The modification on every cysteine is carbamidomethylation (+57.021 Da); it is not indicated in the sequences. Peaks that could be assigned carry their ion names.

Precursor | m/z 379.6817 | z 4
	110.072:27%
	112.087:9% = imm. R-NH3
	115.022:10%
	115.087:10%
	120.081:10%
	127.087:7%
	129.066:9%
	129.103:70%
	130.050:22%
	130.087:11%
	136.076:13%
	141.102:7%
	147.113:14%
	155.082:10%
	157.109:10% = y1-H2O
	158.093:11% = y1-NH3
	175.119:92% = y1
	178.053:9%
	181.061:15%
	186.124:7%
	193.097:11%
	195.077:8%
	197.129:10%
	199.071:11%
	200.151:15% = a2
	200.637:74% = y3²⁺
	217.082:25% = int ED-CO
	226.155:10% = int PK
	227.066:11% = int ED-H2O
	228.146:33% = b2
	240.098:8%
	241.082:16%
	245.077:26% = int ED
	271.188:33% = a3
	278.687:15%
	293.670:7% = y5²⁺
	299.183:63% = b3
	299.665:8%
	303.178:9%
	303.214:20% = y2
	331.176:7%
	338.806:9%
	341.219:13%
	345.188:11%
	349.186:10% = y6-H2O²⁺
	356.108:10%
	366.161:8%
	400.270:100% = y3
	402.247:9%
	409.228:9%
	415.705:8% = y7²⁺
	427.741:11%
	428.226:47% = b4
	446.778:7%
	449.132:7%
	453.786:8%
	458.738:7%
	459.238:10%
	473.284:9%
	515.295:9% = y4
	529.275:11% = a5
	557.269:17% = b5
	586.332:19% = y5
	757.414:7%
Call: RAAEEEDEADPKR
Confidence: 0.99
Modifications: none
Formula: C60H98N20O26
Monoisotopic mass: 1514.6961 Da
Precursor error: +1.0 ppm
Bonds covered: 10 of 12
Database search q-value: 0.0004
Source protein: Parathymosin (PTMS, P20962)
Location: 81-93
Taxon: Homo sapiens

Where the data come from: Organism: Homo sapiens. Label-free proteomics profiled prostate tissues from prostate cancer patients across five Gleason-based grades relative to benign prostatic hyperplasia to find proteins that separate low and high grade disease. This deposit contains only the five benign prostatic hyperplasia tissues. Proteolytic enzyme: trypsin. Fragmentation by HCD; spectra measured on Q Exactive.